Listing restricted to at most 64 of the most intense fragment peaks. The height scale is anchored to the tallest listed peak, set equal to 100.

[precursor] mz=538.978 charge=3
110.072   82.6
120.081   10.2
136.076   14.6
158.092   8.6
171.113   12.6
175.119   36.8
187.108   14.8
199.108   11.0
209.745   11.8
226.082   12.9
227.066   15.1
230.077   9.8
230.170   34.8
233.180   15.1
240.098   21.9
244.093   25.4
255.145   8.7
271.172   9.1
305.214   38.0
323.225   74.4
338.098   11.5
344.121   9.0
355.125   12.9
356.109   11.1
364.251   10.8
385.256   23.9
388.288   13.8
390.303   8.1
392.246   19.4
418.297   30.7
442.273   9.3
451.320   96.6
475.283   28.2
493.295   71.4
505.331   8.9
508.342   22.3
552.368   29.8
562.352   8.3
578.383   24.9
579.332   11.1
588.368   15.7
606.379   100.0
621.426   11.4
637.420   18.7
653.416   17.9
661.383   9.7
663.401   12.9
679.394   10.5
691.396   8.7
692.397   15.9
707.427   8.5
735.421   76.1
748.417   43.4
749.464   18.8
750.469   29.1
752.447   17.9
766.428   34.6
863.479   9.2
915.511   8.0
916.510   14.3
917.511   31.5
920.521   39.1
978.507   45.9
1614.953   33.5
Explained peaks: y1 at 451.320, y3 at 637.420, y4 at 752.447, b1 at 392.246, b2 at 493.295, b3 at 606.379, b4 at 735.421, b5 at 863.479, b6 at 978.507, b2-H2O at 475.283, b3-H2O at 588.368, a1 at 364.251, a3 at 578.383, a4 at 707.427, intact tag at 305.214
Assignment: [+304.2071]-STLEQDVSK[+304.2071] - firm, 99%
Calculated mass: 1613.9121 Da
Protein match: Early endosome antigen 1 (EEA1, A0A9F5MV58)
Position in protein: 1148-1156
Organism: Python bivittatus
Order taken from the database: V7-S8

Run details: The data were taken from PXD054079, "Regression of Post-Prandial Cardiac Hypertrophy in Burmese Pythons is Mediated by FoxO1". The analysed material came from Python bivittatus. The sample: material: heart ventricle tissue; mixed: pooled feeding timepoints (TMT multiplex). Protease used: trypsin. Instrument for these spectra: Q Exactive HF-X. Multiply charged fragments may be listed at their singly charged m/z, since the data were charge-deconvoluted.